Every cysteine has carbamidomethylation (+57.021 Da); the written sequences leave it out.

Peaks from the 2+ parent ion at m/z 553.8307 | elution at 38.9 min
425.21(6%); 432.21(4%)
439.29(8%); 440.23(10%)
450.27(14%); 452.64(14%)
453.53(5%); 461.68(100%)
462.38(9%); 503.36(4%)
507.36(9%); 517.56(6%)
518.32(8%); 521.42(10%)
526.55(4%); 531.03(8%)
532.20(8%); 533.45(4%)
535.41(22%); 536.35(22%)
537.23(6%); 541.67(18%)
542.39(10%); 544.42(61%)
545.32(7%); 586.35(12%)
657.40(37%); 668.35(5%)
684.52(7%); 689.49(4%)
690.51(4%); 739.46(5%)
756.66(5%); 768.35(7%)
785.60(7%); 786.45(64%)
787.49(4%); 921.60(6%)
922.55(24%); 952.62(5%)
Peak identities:
- y4, 439.29
- y5 +F, 586.35
- y6 +A, 657.40
- y7 +E, 786.45
- y8 +K(+8.01), 922.55
- y8^2, 461.68
- y9^2 +I, 518.32
- b4, 450.27
- b5 +A, 521.42
- b6 +F, 668.35
- b7 +A, 739.46
- b9 +NV, 952.62
- y7-H2O, 768.35
- b4-H2O, 432.21
- b5-H2O, 503.36
- p-H2O^2, 544.42
- y7 isotope, 787.49
Match: AIK(+8.01)EAFANVK(+8.01) - confident
Mods: a heavy SILAC label on K3 and a heavy SILAC label on K10 | Chemical formula: C38[13C]12H83N9[15N]4O14 | Precursor mass error: +0.2 ppm | Bonds covered: 8 of 9 | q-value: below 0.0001 | Protein: UPF0342 protein NWMN_1737 (NWMN_1737, A6QI27) | Measured neutral mass: 1105.647 Da | Order taken from the database: N8-V9

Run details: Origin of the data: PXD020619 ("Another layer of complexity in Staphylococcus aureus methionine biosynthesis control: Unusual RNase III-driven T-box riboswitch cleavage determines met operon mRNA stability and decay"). Sampled organism(s): Staphylococcus aureus subsp. aureus str. Newman. Digestion was done with trypsin. The technique used to fragment the peptides was CID. MS2 resolution: low (0.5 m/z tolerance).